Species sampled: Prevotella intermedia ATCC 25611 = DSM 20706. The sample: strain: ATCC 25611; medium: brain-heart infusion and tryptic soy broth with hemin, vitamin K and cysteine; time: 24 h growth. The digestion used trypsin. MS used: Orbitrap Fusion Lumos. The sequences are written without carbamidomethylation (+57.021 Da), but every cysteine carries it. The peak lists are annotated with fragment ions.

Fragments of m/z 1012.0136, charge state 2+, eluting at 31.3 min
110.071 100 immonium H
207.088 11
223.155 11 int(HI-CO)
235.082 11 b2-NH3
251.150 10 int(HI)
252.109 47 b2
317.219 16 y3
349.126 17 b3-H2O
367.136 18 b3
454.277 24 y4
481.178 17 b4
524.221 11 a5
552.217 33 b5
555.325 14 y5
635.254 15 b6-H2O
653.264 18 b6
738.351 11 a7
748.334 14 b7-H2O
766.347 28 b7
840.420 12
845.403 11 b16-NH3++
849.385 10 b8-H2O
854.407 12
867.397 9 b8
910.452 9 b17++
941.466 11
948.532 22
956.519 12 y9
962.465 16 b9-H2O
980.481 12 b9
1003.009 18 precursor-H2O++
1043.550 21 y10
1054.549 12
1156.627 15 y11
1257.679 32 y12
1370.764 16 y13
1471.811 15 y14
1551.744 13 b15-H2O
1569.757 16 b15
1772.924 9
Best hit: HNDNATITLSSSLNTHIGK (prob. 99%)
Molecular formula: C84H139N27O31 | Theoretical neutral mass: 2022.0130 Da | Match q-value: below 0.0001